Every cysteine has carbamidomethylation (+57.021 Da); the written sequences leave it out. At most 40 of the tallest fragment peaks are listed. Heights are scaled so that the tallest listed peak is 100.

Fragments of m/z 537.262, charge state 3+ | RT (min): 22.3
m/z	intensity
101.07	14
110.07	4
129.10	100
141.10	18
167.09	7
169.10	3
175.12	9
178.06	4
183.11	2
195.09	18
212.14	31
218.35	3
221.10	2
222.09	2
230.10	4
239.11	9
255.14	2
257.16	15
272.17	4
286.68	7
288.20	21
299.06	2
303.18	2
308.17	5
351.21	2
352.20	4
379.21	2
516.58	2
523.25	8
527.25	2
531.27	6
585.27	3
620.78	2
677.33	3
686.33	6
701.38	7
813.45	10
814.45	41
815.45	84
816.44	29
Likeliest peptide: THLAPYSDELRQR with an aluminium ion in place of three protons (+23.958 Da) (unlocalised)
Confidence in the match: 40%
Other candidates: other (prob. 60%)
Matched peaks:
101.07,Imm-Q
110.07,Imm-H
175.12,y1
221.10,b2-H2O
239.11,b2
286.68,y4 2+
303.18,y2
351.21,y5 2+
352.20,b3
585.27,y9-H2O 2+
620.78,y10-H2O 2+
677.33,y11-H2O 2+
686.33,y11 2+

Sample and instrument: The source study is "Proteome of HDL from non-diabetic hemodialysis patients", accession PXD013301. Taxon: Homo sapiens. The study characterises the protein composition of HDL particles isolated from plasma of non-diabetic hemodialysis patients and compares it with HDL from healthy potential kidney donors. Label-free quantification identifies HDL proteins that are more or less abundant in hemodialysis patients. Conditions of this sample: material: HDL from plasma; clinical group: healthy control (potential kidney donor). Digestion: trypsin. Instrument for these spectra: Q Exactive.